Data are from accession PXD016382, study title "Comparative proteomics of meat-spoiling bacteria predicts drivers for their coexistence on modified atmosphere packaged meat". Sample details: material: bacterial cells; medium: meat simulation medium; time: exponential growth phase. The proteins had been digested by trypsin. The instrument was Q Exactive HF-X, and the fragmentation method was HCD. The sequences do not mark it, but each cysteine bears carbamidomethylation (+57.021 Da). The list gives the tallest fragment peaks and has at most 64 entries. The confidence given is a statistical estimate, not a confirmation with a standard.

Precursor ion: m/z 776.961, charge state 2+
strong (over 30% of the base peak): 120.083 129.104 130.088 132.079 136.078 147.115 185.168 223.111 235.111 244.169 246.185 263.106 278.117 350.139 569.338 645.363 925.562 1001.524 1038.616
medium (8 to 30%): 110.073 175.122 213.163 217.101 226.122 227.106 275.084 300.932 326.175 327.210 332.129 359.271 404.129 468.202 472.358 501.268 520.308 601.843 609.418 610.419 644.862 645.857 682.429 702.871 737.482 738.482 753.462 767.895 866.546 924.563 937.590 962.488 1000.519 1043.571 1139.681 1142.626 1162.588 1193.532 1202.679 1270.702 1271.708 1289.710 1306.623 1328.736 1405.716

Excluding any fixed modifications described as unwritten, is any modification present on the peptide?
No, there is none to report.

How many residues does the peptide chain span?
15 residues.

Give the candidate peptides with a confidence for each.
* VLNSTTALALPEVPK (99%)

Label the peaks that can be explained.
* 129.104 = y1-H2O
* 130.088 = y1-NH3
* 147.115 = y1
* 185.168 = a2
* 213.163 = b2
* 244.169 = y2
* 326.175 = internal PEV
* 327.210 = b3
* 569.338 = y5
* 682.429 = y6
* 753.462 = y7
* 866.546 = y8
* 937.590 = y9
* 1139.681 = y11
Looks chimeric with: FDSYNWQHLLVK, 2+, precursor 775.41. Ions: y2 246.185, b2 263.106, b3 350.139, y3 359.271, y4 472.358, y5 609.418, y6 737.482